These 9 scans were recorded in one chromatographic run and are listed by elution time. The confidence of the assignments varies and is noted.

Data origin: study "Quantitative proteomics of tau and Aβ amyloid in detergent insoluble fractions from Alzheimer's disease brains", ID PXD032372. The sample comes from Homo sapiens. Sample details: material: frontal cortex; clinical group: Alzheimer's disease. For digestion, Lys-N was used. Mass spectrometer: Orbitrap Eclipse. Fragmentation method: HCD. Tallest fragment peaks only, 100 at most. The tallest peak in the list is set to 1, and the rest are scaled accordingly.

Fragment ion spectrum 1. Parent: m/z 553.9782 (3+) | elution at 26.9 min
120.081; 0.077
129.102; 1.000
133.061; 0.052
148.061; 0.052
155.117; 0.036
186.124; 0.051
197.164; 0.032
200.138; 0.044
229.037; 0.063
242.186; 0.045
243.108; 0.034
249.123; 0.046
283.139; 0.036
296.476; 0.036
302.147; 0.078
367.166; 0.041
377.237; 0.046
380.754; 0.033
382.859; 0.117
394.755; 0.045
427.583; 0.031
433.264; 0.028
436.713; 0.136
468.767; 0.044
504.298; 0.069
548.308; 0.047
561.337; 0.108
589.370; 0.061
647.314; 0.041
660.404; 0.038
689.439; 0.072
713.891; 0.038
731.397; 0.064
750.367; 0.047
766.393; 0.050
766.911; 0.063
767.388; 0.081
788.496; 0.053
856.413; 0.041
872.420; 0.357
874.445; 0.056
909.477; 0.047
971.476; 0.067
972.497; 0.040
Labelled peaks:
* 120.08 = immonium F
* 200.14 = b2
* 394.76 = b7^2+
* 436.71 = y8^2+
* 548.31 = p-NH3^3+
* 561.34 = b5
* 647.31 = y6
* 689.44 = b6
* 713.89 = b13^2+
* 788.50 = b7
* 872.42 = y8
* 971.48 = y9
Candidate: KATFIKVPQNQNGKS
Certainty: 0.90
Lower-ranked matches: none
Chemical formula: C73H122N22O22; Explained intensity: 30%; Residues the ladder does not order: K1-A2, T3-I5, P8-Q9, N10-G13, K14-S15

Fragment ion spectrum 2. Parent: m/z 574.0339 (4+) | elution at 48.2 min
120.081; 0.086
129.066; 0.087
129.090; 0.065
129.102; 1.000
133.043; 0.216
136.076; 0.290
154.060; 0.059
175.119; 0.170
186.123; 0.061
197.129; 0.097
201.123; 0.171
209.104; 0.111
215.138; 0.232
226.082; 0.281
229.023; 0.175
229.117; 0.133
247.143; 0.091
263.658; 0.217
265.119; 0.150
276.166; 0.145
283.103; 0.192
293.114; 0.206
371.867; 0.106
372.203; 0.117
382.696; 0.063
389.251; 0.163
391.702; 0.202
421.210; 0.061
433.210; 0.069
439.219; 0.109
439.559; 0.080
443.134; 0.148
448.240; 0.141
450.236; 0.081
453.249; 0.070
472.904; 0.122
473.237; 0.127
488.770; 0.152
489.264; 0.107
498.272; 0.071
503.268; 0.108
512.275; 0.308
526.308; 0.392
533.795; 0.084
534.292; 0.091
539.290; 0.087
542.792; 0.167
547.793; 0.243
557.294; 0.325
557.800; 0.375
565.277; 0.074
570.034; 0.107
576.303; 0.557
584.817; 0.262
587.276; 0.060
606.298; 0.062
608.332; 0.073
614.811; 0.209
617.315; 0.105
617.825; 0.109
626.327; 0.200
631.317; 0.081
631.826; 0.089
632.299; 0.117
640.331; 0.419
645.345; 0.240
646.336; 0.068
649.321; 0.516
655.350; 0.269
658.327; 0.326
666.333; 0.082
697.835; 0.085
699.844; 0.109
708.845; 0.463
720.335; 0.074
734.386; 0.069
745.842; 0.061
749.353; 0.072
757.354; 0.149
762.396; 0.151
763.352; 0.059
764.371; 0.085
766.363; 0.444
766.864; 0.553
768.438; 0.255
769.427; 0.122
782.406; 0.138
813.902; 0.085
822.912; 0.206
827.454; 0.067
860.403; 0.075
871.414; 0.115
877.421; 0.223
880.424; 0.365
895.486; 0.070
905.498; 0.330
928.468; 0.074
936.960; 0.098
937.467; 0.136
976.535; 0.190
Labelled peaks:
* 136.08 = immonium Y
* 175.12 = y1
* 186.12 = y3-H2O^2+
* 197.13 = int(IT-H2O)
* 201.12 = int(ID-CO)
* 209.10 = int(HA)
* 215.14 = int(IT)
* 229.12 = int(ID)
* 263.66 = y4^2+
* 265.12 = int(YE-CO)
* 276.17 = y2
* 293.11 = int(YE)
* 371.87 = y9^3+
* 372.20 = y9^3+ isotope
* 389.25 = y3
* 421.21 = b3
* 439.22 = b7^2+
* 453.25 = y7^2+
* 472.90 = y12^3+
* 473.24 = y12^3+ isotope
* 488.77 = y8^2+
* 526.31 = y4
* 534.29 = b4
* 557.29 = y9^2+
* 557.80 = y9^2+ isotope
* 587.28 = y15^3+
* 606.30 = y10-NH3^2+
* 614.81 = y10^2+
* 631.32 = b5-H2O
* 632.30 = b5-NH3
* 649.32 = b5
* 655.35 = y5
* 658.33 = y11^2+
* 699.84 = y12-H2O^2+
* 708.85 = y12^2+
* 757.35 = y13-H2O^2+
* 762.40 = b6
* 763.35 = b13^2+
* 766.36 = y13^2+
* 766.86 = y13^2+ isotope
* 768.44 = y6
* 813.90 = y14-H2O^2+
* 822.91 = y14^2+
* 860.40 = b7-NH3
* 871.41 = y15-H2O^2+
* 877.42 = b7
* 880.42 = y15^2+
* 905.50 = y7
* 936.96 = y16^2+
* 937.47 = y16^2+ isotope
* 976.54 = y8
Candidate: KYEIDLDTSDHAHLEHITR
Certainty: 0.99
Lower-ranked matches: none
Chemical formula: C99H153N29O34; Explained intensity: 57%; Residues the ladder does not order: K1-E3

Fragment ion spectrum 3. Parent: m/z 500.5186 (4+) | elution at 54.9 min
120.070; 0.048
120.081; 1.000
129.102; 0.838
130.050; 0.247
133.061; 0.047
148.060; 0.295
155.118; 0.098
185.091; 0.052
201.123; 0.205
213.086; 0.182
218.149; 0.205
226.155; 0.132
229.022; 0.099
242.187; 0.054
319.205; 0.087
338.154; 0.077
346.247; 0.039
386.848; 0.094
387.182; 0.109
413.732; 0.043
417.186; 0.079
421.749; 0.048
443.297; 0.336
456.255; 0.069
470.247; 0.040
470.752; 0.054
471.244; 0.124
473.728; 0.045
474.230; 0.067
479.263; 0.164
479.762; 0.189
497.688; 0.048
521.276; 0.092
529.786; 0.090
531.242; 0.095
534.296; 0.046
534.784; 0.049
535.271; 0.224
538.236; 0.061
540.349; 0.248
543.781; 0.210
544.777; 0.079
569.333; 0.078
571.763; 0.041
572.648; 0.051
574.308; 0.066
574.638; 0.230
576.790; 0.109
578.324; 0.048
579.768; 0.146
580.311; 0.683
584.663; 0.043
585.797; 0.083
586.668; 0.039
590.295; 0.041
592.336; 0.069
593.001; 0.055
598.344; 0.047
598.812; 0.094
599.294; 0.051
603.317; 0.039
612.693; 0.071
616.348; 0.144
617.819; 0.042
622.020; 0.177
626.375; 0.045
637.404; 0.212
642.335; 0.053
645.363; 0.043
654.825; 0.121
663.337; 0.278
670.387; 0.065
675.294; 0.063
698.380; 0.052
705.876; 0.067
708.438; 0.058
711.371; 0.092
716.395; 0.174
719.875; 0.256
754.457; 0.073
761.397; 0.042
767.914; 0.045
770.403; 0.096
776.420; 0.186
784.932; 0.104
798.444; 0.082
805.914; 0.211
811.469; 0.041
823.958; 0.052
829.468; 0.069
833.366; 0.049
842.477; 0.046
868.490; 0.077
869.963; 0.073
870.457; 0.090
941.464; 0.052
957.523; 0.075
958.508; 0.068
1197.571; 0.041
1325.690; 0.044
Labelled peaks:
* 130.05 = y1-H2O
* 148.06 = y1
* 413.73 = b7^2+
* 456.26 = b4
* 471.24 = b8^2+
* 521.28 = y10-NH3^2+
* 529.79 = y10^2+
* 535.27 = b10^2+
* 576.79 = b11-H2O^2+
* 580.31 = b16^3+
* 585.80 = b11^2+
* 642.34 = b12^2+
* 645.36 = y5
* 698.38 = y6-H2O
* 716.40 = y6
* 811.47 = y7-H2O
* 829.47 = y7
* 869.96 = b16^2+
* 870.46 = b16^2+ isotope
* 941.46 = b8
Candidate: KAQQRDVDGATLARLDLE
Certainty: 0.99
Lower-ranked matches: none
Chemical formula: C83H143N27O30; Explained intensity: 22%; Residues the ladder does not order: K1-Q4, R5-V7, G9-A10, R14-D16

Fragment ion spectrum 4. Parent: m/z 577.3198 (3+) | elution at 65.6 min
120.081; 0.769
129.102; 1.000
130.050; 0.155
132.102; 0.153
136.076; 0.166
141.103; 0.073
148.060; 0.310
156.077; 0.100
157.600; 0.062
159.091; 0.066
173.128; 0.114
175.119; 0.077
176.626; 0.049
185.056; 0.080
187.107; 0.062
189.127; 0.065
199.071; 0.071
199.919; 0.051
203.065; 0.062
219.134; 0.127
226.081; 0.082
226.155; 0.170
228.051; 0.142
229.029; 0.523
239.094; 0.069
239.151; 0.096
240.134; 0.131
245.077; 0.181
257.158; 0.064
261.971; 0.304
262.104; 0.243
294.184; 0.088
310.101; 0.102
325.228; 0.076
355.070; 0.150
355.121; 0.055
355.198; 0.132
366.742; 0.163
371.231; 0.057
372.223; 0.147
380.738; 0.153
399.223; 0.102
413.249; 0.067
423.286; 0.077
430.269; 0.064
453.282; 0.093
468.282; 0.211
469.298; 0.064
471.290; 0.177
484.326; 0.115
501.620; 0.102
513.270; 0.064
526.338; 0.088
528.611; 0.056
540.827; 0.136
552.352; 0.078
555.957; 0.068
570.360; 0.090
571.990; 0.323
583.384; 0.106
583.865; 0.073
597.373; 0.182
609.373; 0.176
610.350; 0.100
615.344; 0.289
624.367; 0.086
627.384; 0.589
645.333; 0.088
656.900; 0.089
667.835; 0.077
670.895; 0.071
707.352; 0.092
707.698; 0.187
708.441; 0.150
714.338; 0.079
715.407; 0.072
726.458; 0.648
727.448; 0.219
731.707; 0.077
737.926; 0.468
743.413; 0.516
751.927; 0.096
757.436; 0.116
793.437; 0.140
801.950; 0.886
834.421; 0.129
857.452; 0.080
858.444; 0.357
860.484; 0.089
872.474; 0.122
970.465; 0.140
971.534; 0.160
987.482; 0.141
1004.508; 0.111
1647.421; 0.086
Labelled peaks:
* 120.08 = b2-H2O^2+
* 130.05 = y1-H2O
* 148.06 = y1
* 239.15 = b2-H2O
* 240.13 = b2-NH3
* 245.08 = y2-NH3
* 257.16 = b2
* 262.10 = y2
* 355.20 = int(PKE)
* 371.23 = int(KEI)
* 453.28 = b4-H2O
* 468.28 = int(PKEI)
* 471.29 = b4
* 540.83 = b10^2+
* 552.35 = b5-H2O
* 570.36 = b5
* 597.37 = b11^2+
* 609.37 = b6-H2O
* 610.35 = b6-NH3
* 627.38 = b6
* 670.90 = b12^2+
* 708.44 = b7-H2O
* 726.46 = b7
* 743.41 = int(PKEIFQ)
* 987.48 = y8-NH3
* 1004.51 = y8
Candidate: KQLTVGVPKEIFQNE
Certainty: 0.99
Lower-ranked matches: none
Chemical formula: C78H128N20O24; Explained intensity: 35%; Residues the ladder does not order: K1-Q2, L3-T4, P8-E10

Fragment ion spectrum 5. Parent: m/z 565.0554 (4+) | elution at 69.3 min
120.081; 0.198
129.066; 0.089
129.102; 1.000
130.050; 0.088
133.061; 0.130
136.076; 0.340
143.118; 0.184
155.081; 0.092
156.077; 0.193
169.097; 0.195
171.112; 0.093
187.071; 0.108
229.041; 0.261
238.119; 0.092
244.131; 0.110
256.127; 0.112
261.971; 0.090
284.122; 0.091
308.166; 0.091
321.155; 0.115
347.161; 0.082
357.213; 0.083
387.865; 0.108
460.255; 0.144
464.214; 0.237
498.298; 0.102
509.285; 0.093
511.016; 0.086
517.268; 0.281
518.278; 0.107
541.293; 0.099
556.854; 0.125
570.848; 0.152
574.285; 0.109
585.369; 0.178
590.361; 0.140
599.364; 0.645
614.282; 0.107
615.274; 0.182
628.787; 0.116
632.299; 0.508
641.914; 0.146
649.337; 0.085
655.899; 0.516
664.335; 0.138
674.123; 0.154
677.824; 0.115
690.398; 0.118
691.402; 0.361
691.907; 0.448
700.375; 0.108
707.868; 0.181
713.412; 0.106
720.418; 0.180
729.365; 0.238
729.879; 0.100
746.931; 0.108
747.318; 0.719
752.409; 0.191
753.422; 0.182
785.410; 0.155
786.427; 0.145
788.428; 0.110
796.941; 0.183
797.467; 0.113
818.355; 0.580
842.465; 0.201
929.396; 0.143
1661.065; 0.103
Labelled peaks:
* 133.06 = y1
* 244.13 = b2
* 357.21 = b3
* 517.27 = y4
* 570.85 = b10^2+
* 590.36 = b11-H2O^2+
* 599.36 = b11^2+
* 614.28 = y5-H2O
* 615.27 = y5-NH3
* 632.30 = y5
* 655.90 = b12^2+
* 720.42 = b13^2+
* 746.93 = b14-H2O^2+
* 747.32 = y6
* 818.36 = y7
* 929.40 = y8-H2O
Candidate: KDIKKILDSVGIEADDDRLN
Certainty: 0.99
Lower-ranked matches: none
Chemical formula: C96H165N27O35; Explained intensity: 34%; Residues the ladder does not order: K1-D2, K4-V10, D17-L19

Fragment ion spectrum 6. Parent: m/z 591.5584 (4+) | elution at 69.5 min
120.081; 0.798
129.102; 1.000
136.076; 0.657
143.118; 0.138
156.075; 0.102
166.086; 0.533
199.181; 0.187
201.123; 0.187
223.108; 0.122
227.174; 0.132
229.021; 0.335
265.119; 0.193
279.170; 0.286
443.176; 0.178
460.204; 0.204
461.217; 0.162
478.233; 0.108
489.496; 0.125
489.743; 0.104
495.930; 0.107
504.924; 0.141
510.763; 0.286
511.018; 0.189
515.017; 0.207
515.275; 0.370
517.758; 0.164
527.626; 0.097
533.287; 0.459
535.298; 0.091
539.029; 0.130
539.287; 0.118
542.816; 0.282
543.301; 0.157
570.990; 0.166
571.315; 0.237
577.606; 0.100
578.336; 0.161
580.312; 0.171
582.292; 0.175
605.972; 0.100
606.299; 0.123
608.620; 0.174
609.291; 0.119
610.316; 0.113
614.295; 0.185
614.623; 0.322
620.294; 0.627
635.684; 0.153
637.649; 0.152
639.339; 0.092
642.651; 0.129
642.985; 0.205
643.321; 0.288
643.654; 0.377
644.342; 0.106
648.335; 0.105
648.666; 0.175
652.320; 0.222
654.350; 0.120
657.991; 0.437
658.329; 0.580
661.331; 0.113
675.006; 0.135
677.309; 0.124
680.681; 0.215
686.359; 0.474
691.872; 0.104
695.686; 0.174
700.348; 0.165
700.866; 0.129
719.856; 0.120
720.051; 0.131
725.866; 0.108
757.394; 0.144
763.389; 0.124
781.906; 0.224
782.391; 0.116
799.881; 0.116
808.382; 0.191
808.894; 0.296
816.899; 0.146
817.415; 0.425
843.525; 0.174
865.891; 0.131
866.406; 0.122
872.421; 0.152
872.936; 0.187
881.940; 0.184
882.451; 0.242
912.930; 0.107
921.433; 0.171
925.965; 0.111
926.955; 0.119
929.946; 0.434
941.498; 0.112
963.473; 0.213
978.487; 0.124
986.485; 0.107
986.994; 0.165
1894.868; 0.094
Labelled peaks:
* 120.08 = immonium F
* 166.09 = y1
* 279.17 = y2
* 443.18 = b4-NH3
* 460.20 = b4
* 620.29 = b15^3+
* 657.99 = b16^3+
* 658.33 = b16^3+ isotope
* 695.69 = b17^3+
* 719.86 = b12-NH3^2+
* 808.38 = b13^2+
* 872.42 = b14^2+
* 921.43 = b15-NH3^2+
* 929.95 = b15^2+
* 986.49 = b16^2+
* 986.99 = b16^2+ isotope
Candidate: KTDDQRNRLQEAC[Carbamidomethyl]KDILLF
Certainty: 0.90
Lower-ranked matches: none
Chemical formula: C100H167N31O33S; Explained intensity: 25%; Residues the ladder does not order: K1-D4, Q5-C13

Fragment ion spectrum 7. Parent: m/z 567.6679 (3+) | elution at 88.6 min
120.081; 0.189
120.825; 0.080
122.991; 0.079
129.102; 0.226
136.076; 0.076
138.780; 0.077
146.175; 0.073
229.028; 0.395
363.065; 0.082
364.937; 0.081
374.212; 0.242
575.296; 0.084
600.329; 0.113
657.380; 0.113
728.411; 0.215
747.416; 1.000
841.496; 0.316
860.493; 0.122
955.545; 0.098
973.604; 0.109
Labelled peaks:
* 120.08 = immonium F
* 374.21 = y6^2+
* 657.38 = b6
* 728.41 = b7
* 747.42 = y6
* 841.50 = b8
* 860.49 = y7
Candidate: KLIGNMALLPIRSQF
Certainty: 0.90
Lower-ranked matches: none
Chemical formula: C78H133N21O19S; Explained intensity: 58%; Residues the ladder does not order: K1-M6, P10-F15

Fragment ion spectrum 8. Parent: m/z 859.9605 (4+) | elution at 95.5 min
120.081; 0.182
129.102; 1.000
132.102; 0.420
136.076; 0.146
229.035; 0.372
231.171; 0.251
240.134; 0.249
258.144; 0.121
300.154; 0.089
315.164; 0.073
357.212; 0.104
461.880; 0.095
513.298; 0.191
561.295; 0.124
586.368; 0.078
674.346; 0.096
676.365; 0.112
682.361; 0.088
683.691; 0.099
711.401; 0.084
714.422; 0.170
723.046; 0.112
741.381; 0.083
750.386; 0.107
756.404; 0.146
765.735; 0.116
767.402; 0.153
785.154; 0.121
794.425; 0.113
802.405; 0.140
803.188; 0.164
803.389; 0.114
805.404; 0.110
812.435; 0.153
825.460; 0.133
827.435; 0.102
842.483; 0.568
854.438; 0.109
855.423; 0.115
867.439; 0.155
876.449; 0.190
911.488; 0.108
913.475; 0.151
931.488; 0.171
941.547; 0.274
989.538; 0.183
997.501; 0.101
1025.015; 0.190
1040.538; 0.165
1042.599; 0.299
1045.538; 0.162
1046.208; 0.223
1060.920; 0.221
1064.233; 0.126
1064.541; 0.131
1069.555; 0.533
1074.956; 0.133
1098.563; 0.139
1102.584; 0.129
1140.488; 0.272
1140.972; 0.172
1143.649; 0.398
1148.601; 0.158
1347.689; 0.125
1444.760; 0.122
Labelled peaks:
* 120.08 = immonium F
* 132.10 = y1
* 136.08 = immonium Y
* 231.17 = y2
* 240.13 = b2-H2O
* 258.14 = b2
* 315.16 = int(KGE)
* 357.21 = b3
* 513.30 = b5
* 586.37 = y6
* 674.35 = b12^2+
* 676.37 = b6
* 714.42 = y7
* 805.40 = b7
* 825.46 = y8-NH3
* 842.48 = y8
* 867.44 = b15^2+
* 876.45 = b8
* 931.49 = b16^2+
* 941.55 = y9
* 989.54 = b9
* 1042.60 = y10
* 1069.56 = b29^3+
* 1102.58 = b30^3+
* 1143.65 = y11
* 1347.69 = b12
Candidate: KEVGVYEALKDDSWLKGEFVTTVQQRGAAVI
Certainty: 0.99
Lower-ranked matches: none
Chemical formula: C155H246N40O48; Explained intensity: 46%; Residues the ladder does not order: K1-E2, G4-V5, K10-D12, S13-L15, G17-V20, R26-A29

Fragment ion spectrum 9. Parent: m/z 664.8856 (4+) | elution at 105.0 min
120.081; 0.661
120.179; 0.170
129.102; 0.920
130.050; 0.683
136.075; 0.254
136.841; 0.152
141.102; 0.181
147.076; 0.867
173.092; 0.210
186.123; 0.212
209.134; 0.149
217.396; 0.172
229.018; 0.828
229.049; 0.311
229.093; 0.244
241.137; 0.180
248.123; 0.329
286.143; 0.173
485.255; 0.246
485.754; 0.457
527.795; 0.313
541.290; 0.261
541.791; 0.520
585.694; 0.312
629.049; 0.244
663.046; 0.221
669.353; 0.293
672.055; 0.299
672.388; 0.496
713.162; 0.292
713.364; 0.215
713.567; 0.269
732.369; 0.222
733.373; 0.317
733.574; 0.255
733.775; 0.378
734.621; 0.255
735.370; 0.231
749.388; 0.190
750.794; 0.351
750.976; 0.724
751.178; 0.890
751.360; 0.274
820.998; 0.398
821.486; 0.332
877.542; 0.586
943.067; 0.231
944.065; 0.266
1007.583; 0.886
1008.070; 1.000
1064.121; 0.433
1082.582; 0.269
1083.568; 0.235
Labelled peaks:
* 120.08 = immonium F
* 186.12 = b2
* 286.14 = y3-NH3
* 629.05 = b20^3+
* 672.06 = b21^3+
* 672.39 = b21^3+ isotope
* 821.00 = b18^2+
* 877.54 = b19^2+
* 943.07 = b20^2+
* 1007.58 = b21^2+
* 1064.12 = b22^2+
Candidate: KGGKIGLFGGAGVGKTVLIMELINNVA
Certainty: 0.60
Lower-ranked matches: none